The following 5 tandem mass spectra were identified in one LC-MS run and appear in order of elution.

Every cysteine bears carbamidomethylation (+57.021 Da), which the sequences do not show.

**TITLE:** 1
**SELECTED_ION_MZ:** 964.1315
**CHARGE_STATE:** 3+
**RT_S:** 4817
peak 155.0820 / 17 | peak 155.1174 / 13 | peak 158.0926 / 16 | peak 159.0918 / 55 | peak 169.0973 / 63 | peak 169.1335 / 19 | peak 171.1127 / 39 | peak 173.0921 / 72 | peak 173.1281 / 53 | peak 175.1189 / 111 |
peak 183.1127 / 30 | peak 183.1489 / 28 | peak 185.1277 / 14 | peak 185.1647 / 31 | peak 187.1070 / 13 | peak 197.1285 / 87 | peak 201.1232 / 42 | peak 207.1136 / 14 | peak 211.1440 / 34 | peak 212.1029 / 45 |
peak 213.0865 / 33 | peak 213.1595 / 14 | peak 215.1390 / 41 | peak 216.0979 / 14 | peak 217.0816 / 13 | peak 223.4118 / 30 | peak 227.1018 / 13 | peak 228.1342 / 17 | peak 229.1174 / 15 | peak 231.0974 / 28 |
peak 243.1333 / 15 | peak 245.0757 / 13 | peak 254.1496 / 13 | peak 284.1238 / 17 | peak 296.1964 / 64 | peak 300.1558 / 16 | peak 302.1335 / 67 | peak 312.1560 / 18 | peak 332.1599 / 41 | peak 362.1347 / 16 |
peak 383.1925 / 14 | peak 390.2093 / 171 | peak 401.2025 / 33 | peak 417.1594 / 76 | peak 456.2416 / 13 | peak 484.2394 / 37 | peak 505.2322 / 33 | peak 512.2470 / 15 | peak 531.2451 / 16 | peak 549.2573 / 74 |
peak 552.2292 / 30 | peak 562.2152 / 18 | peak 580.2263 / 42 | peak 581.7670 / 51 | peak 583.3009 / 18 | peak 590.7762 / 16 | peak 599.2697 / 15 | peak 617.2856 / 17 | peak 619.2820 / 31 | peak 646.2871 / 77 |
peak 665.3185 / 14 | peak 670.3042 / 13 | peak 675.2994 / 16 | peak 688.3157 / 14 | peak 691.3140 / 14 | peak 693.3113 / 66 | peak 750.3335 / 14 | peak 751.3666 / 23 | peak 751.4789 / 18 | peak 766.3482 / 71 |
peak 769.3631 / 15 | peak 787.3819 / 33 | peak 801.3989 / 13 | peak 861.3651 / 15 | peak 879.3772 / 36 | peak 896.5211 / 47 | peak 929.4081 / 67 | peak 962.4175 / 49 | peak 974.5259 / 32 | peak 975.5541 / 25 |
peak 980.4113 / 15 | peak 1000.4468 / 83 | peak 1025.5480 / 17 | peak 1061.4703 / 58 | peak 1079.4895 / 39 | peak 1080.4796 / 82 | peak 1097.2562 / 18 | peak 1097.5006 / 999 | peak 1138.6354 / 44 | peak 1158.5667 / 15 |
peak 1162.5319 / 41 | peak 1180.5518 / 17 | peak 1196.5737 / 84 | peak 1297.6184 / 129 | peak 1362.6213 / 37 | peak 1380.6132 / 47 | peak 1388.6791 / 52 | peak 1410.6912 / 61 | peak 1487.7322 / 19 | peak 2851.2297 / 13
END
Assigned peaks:
155.0820: b2-H2O+
158.0926: y1-NH3+
169.0973: internal PA
169.1335: internal VP-CO
171.1127: internal LG
173.0921: b2+
173.1281: internal TV-CO
175.1189: y1+
183.1127: internal TV-H2O
185.1647: internal VI-CO
197.1285: internal VP
201.1232: internal TV
213.0865: internal ET-H2O
213.1595: internal VI
215.1390: internal IT
216.0979: internal SQ
217.0816: internal ED-CO
231.0974: internal ET
245.0757: internal ED
284.1238: b3-H2O+
300.1558: internal LGE
302.1335: b3+
332.1599: internal PAY
390.2093: y3+
401.2025: internal LGET
417.1594: b4+
505.2322: y4+
549.2573: y9++
552.2292: a5+
562.2152: b5-H2O+
580.2263: b5+
619.2820: y5+
665.3185: a6+
675.2994: b6-H2O+
693.3113: b6+
750.3335: b7+
766.3482: y6+
861.3651: b8-H2O+
879.3772: b8+
929.4081: y7+
962.4175: b9-H2O+
980.4113: b9+
1000.4468: y8+
1061.4703: b10-H2O+
1079.4895: b10+
1080.4796: y9-NH3+
1097.5006: y9+
1162.5319: b11-H2O+
1180.5518: b11+
1196.5737: y10+
1297.6184: y11+
1362.6213: b13-H2O+
1380.6132: b13+
1410.6912: y12+
Plausible peptides:
- TAEDYLGETVTEAVITVPAYFNDSQR as its M+1 isotope | 0.99
Chemical formula: C127H193N31O46; Monoisotopic mass: 2888.3716 Da; Bonds covered: 22 of 25; Precursor neutral mass: 2889.373 Da (M+1 peak)

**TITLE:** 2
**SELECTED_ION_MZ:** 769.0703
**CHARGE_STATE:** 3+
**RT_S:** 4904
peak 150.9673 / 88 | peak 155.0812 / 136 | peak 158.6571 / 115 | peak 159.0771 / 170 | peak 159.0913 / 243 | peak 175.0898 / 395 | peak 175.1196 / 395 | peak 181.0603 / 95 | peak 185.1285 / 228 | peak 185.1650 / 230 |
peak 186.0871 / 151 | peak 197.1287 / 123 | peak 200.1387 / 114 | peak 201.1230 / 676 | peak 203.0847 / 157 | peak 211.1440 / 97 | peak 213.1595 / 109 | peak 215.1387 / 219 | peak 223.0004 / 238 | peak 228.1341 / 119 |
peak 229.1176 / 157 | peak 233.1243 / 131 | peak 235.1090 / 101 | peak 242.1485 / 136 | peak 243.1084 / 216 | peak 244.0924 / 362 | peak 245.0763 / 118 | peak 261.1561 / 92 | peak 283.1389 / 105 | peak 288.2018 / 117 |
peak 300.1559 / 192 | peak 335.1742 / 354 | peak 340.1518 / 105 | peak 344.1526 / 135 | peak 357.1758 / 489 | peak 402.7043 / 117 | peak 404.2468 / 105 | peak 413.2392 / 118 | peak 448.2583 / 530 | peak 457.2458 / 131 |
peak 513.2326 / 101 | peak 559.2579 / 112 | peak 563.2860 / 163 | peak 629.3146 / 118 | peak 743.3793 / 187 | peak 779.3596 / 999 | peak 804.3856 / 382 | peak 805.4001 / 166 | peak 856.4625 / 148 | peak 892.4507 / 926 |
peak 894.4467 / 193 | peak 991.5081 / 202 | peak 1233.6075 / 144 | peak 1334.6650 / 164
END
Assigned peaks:
175.0898: a2+
203.0847: b2+
243.1084: internal GGQ
300.1559: internal DLA
335.1742: y3+
357.1758: internal LQD
413.2392: internal DLAI
448.2583: y4+
559.2579: b5+
563.2860: y5+
743.3793: b7+
779.3596: y7+
856.4625: b8+
892.4507: y8+
991.5081: y9+
1233.6075: y12+
1334.6650: y13+
Plausible peptides:
- AMLQDLAILTGGQVISEDLGMK as its M+2 isotope | 0.99
Chemical formula: C99H171N25O33S2; Monoisotopic mass: 2302.1913 Da; Bonds covered: 12 of 21; Precursor neutral mass: 2304.189 Da (M+2 peak)

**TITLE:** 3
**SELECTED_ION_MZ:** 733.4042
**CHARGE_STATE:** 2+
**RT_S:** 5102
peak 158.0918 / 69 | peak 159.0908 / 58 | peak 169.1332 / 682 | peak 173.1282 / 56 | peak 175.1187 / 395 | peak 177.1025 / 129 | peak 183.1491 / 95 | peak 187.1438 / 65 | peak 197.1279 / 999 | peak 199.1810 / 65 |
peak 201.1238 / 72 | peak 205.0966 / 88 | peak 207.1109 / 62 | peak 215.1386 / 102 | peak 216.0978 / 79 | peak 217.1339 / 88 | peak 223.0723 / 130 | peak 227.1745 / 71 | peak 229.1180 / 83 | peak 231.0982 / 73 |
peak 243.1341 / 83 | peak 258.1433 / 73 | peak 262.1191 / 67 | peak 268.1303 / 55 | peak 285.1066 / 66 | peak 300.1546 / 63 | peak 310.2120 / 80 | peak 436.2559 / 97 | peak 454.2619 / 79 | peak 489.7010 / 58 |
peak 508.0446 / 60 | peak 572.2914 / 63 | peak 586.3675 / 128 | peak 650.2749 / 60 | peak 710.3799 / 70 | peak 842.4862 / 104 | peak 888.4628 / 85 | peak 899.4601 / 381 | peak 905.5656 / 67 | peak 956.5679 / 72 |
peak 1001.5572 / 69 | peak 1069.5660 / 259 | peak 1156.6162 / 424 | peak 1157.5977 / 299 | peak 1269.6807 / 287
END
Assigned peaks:
158.0918: y1-NH3+
169.1332: a2+
173.1282: internal LS-CO
175.1187: y1+
187.1438: internal LT-CO
197.1279: b2+
201.1238: internal LS
215.1386: internal LT
258.1433: internal LSG
310.2120: b3+
436.2559: b5-H2O+
454.2619: b5+
899.4601: y7+
1069.5660: y9+
1269.6807: y11+
Plausible peptides:
- [+26.0157]-VALSGLTIAEYFR | 0.85
- something unlisted | 0.15
Monoisotopic mass: 1464.7977 Da; Bonds covered: 6 of 12; Precursor neutral mass: 1464.794 Da

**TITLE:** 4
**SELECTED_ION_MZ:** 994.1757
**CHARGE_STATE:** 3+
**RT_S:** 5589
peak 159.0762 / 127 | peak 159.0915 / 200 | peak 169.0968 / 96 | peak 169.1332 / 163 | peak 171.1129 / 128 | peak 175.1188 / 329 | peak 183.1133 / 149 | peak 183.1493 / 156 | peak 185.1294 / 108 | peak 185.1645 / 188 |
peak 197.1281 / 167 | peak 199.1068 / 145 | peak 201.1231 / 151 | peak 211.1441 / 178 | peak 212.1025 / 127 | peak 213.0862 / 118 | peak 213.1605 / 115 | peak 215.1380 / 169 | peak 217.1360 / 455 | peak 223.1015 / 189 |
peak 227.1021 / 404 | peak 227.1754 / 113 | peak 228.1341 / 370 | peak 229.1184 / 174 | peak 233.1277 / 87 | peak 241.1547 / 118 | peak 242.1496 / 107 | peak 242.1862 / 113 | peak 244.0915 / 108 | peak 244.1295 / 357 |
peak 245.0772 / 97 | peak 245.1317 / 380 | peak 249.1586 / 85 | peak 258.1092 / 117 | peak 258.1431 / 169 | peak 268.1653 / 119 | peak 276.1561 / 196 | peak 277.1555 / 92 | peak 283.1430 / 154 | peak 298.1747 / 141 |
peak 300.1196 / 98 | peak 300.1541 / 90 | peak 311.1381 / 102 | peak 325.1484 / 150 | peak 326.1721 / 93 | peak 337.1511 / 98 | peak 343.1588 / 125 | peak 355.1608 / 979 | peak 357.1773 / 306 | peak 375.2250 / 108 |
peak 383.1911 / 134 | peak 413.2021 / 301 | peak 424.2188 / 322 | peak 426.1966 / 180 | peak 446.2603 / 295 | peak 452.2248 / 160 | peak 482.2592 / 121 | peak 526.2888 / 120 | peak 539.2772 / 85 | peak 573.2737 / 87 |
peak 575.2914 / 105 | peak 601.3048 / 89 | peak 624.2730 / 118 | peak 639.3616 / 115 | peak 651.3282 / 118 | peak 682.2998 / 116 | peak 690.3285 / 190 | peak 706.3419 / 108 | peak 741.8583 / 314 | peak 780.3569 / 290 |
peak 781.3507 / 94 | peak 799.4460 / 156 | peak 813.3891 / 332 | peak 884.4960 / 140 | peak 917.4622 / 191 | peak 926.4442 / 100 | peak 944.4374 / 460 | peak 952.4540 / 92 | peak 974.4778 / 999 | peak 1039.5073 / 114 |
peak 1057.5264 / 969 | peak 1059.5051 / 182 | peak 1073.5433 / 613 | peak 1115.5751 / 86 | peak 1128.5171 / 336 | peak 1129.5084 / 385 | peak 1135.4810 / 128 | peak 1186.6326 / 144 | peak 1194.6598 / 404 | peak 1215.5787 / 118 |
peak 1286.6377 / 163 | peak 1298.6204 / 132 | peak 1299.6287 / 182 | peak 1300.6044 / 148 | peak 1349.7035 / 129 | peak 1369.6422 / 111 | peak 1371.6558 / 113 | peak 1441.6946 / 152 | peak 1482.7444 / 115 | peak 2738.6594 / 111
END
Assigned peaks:
217.1360: a2+
228.1341: internal LGG
244.0915: internal GGE
245.1317: b2+
258.1431: y2-H2O+
276.1561: y2+
300.1541: internal GEL
326.1721: internal DLP
337.1511: y6-NH3++
343.1588: internal NID
355.1608: internal PEQ
357.1773: internal LGGE
375.2250: y3+
426.1966: internal PEQA
446.2603: y4+
601.3048: b6+
690.3285: y6+
917.4622: y8+
926.4442: b9-H2O+
944.4374: b9+
974.4778: y9+
1039.5073: b10-H2O+
1057.5264: b10+
1073.5433: y10+
1186.6326: y11+
1349.7035: y12+
Plausible peptides:
- MILGGELDDLPEQAFYLVGNIDEAVEK as its M+2 isotope | 0.90
Chemical formula: C133H208N30O45S; Monoisotopic mass: 2977.4631 Da; Bonds covered: 13 of 26; Precursor neutral mass: 2979.505 Da (M+2 peak)

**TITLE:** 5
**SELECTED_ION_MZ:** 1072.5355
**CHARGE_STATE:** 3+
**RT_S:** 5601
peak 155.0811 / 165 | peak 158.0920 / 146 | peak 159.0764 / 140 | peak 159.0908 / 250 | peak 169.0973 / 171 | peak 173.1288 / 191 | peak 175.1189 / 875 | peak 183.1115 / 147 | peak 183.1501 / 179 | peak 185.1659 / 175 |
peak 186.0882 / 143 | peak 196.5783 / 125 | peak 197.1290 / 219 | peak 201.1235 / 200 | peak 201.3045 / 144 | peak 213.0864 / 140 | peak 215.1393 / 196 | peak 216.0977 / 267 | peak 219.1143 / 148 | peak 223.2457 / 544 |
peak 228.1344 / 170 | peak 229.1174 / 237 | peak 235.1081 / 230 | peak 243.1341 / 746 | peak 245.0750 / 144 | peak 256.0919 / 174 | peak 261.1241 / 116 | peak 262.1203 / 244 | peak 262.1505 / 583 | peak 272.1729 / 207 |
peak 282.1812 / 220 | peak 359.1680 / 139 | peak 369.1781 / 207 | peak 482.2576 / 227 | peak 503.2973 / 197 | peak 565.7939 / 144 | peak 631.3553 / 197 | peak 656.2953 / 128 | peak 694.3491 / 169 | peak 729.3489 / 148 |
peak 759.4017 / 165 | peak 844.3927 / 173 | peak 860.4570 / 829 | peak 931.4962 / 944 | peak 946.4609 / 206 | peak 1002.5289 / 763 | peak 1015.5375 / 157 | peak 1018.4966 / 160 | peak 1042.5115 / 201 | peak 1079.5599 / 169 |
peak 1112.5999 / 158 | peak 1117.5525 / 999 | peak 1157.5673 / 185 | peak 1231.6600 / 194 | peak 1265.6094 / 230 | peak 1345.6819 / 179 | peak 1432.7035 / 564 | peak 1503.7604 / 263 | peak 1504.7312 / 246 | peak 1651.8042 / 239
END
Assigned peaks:
158.0920: y1-NH3+
159.0764: internal AS
173.1288: internal LS-CO
175.1189: y1+
183.1115: internal LS-H2O
201.1235: internal LS
215.1393: a2+
216.0977: internal SQ
219.1143: internal AF
229.1174: internal DL
235.1081: internal FS
243.1341: b2+
245.0750: internal DE
262.1505: y2+
503.2973: y4+
631.3553: y5+
759.4017: y6+
860.4570: y7+
931.4962: y8+
946.4609: b8+
1002.5289: y9+
1042.5115: y19++
1117.5525: y10+
1345.6819: y12+
1432.7035: y13+
1503.7604: y14+
Plausible peptides:
- LELAQFDELAAFSQFASDLDAATQQQLSR as its M+2 isotope | 0.98
Chemical formula: C141H217N37O49; Monoisotopic mass: 3212.5626 Da; Bonds covered: 15 of 28; Precursor neutral mass: 3214.585 Da (M+2 peak)

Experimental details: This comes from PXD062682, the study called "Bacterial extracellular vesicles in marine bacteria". Survey of bacterial extracellular vesicles (BEVs) in surface waters along a South Pacific Ocean transect, comparing BEV protein cargo with the cellular metaproteome across oceanic provinces (upwelling, transition, gyre, western region). Conditions of this sample: organism: marine metagenome; setting: surface seawater, about 6 m depth, South Pacific Ocean. The proteins had been digested by trypsin. Fragmentation by HCD; spectra measured on Q Exactive HF.